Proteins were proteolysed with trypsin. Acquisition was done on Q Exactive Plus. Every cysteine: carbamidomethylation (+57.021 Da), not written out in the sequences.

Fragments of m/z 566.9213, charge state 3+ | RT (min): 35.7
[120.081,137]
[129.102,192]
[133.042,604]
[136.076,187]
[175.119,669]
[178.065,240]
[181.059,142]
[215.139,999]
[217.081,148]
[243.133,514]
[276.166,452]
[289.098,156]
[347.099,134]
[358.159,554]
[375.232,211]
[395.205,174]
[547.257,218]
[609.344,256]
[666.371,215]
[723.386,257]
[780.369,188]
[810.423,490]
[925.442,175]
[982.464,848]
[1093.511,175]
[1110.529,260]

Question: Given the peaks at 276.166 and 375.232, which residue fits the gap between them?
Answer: The gap equals 99.066 and corresponds to valine (V), which has a residue mass of 99.068.

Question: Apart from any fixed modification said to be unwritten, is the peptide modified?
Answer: Negative.

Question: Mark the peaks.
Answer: y1 = 175.12; y2 = 276.17; y3 = 375.23; y5 = 609.34; y6 = 666.37; y7 = 723.39; y8 = 810.42; y9 = 925.44; y10 = 982.46; y11 = 1110.53; b2 = 243.13; b3 = 358.16; y11-NH3 = 1093.51; y11-NH3^2 = 547.26; a2 = 215.14; internal-CQ = 289.10; internal-DAC = 347.10; immonium C(cam) = 133.04

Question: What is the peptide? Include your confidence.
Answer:
#1 LEDACQGDSGGPHVTR (almost certain)

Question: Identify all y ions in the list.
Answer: y1, y2, y3, y5, y6, y7, y8, y9, y10 and y11.

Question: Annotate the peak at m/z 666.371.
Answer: The annotation at m/z 666.371 is y6, which stands for the last 6 residues (GPHVTR), charge 1+.